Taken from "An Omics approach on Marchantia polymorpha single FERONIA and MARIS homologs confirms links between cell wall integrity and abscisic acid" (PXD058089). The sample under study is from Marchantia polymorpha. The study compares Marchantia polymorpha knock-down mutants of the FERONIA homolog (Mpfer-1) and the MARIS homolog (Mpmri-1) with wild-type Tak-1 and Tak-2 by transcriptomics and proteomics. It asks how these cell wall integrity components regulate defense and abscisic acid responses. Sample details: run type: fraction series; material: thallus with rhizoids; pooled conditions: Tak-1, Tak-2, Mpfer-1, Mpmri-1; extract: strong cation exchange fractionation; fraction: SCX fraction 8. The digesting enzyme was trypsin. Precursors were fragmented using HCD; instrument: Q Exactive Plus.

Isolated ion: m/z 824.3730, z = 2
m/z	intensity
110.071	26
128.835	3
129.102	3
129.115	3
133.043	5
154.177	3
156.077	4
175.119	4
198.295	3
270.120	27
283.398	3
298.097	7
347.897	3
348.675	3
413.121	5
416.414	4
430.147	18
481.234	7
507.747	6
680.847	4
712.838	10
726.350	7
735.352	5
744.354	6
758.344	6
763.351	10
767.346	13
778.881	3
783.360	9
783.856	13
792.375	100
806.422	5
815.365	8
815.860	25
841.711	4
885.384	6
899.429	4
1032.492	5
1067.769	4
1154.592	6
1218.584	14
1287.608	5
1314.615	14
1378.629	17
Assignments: y2+ = 270.120, y3+ = 430.147, y8+ = 885.384, b6+ = 763.351, b8++ = 481.234, b9+ = 1032.492, b11+ = 1218.584, b12+ = 1378.629, b13++ = 758.344, y3-NH3+ = 413.121, b9-H2O++ = 507.747, b11-CH4SO+ = 1154.592, a1+ = 129.115, p-CH4SO++ = 792.375, p-H2O++ = 815.365, p-NH3++ = 815.860, internal-C(cam)H = 298.097, imm H = 110.071, imm C(cam) = 133.043
Top hit: RVC(cam)VTM(ox)PTASVC(cam)HN - 90%
Modifications: carbamidomethylation on C3, oxidation on M6 and carbamidomethylation on C12
Error: -0.8 ppm
Backbone bonds with an ion: 6 of 13
Protein: Photosystem II 5 kDa protein, chloroplastic (AXG93_1543s1160, A0A176VXH0)
Location: 97-110
Species: Marchantia polymorpha
Measured neutral mass: 1646.731 Da
Order not fixed by the main ion series: R1-M6, P7-T8, S10-V11